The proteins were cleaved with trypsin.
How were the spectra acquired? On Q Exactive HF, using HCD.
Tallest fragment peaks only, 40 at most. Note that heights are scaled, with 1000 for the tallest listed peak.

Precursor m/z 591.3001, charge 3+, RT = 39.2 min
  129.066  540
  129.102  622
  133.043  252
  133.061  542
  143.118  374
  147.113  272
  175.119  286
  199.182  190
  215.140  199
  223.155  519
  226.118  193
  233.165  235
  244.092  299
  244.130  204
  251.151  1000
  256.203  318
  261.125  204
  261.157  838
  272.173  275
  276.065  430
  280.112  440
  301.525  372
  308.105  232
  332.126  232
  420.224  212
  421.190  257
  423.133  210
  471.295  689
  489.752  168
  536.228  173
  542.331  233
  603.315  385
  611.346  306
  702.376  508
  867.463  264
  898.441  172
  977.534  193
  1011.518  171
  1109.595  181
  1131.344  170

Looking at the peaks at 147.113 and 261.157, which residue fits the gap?
The residue matching the gap of 114.044 is asparagine (N), residue mass 114.043.

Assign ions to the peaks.
147.113 = y1 +K; 261.157 = y2 +N; 471.295 = y4 +PI; 542.331 = y5 +A; 867.463 = y8 +SHT; 611.346 = y11(2+) +LIQ; 129.066 = b2 +GA; 244.092 = b3 +D; 129.102 = y1-H2O; 244.130 = y2-NH3; 977.534 = y9-H2O; 489.752 = y9-NH3(2+); 421.190 = internal-C[+57.0215]FL; 423.133 = internal-DC[+57.0215]F; 133.043 = immonium C(cam)

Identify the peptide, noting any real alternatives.
- GADC[+57.0215]FLIQSHTAPINK | 99%

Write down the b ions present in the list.
b2 and b3.